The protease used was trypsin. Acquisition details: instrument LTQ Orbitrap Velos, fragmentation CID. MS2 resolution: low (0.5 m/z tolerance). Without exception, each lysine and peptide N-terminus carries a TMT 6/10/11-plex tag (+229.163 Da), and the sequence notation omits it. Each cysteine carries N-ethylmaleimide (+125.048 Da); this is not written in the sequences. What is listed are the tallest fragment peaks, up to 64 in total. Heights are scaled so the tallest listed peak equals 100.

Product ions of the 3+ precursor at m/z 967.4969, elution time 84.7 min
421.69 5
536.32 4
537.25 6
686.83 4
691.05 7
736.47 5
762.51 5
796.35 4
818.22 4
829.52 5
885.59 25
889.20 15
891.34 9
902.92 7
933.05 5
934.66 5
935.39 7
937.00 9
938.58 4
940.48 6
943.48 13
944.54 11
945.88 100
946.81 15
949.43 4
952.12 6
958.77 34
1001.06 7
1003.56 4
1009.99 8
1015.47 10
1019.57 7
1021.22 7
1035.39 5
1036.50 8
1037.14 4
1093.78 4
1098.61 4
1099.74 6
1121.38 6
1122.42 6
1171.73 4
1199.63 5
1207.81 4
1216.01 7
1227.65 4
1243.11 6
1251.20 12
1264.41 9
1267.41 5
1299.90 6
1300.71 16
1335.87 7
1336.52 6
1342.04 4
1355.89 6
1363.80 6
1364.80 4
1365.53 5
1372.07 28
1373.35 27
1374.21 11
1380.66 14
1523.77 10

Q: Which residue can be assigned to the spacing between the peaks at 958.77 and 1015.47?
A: The two peaks differ by 56.70; this matches glycine (G), residue mass 57.02.

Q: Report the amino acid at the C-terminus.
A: Arginine, symbol R.

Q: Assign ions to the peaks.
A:
m/z 958.77: y8
m/z 1015.47: y9
m/z 686.83: y10^2
m/z 891.34: y13^2
m/z 1251.20: y20^2
m/z 1300.71: y21^2
m/z 943.48: b13^2
m/z 1036.50: b15^2
m/z 1207.81: b17^2
m/z 1264.41: b18^2
m/z 1299.90: b19^2
m/z 1363.80: b21^2
m/z 1003.56: b8-H2O

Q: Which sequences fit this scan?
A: AVQMGMSSVFFNKGENCIAAGR (0.99)

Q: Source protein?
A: Cytosolic 10-formyltetrahydrofolate dehydrogenase (Aldh1l1, Q8R0Y6), residues 691 to 712.

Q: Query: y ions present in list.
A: y8, y9, y10, y13, y20 and y21.

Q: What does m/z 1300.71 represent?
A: For m/z 1300.71, the assignment is y21^2: the last 21 residues (VQMGMSSVFFNKGENCIAAGR), charge 2+.

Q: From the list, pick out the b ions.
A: b13, b15, b17, b18, b19 and b21.